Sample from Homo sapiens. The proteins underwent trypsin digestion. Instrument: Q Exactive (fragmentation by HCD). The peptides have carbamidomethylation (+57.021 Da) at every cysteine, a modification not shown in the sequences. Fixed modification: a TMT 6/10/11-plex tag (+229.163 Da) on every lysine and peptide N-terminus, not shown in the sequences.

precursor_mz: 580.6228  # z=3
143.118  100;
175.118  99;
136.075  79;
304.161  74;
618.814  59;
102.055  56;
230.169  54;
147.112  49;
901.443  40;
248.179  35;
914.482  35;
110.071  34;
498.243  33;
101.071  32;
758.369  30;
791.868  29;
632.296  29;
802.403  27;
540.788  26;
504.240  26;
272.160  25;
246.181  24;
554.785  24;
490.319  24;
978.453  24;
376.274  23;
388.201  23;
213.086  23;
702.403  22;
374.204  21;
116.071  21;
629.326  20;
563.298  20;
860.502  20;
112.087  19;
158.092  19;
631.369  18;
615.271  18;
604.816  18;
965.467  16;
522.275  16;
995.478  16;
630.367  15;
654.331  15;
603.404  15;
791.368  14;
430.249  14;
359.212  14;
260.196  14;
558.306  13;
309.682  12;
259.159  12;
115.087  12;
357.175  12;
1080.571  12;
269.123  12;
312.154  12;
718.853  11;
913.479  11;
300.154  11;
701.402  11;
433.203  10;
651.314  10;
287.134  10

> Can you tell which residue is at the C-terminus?
Arginine, R.

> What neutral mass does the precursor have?
Computed: 1738.847 Da. Method: (m/z − 1.00728) × 3.

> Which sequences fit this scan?
MREEYGIQAEER (confidence 0.99)

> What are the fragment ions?
* 101.071 = Q immonium
* 102.055 = E immonium
* 112.087 = R-NH3 immonium
* 136.075 = Y immonium
* 158.092 = y1-NH3+
* 175.118 = y1+
* 230.169 = tag ion
* 259.159 = b2++
* 287.134 = y2-NH3+
* 304.161 = y2+
* 388.201 = b4++
* 433.203 = y3+
* 498.243 = b6++
* 504.240 = y4+
* 554.785 = b7++
* 615.271 = y5-NH3+
* 618.814 = b8++
* 629.326 = b3-NH3+
* 632.296 = y5+
* 654.331 = b9++
* 718.853 = b10++
* 758.369 = b4-NH3+
* 802.403 = y7+
* 965.467 = y8+
* 978.453 = b6-NH3+
* 995.478 = b6+

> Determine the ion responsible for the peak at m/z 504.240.
The identity of the m/z 504.240 peak is y4+: the last 4 residues (AEER), charge 1+.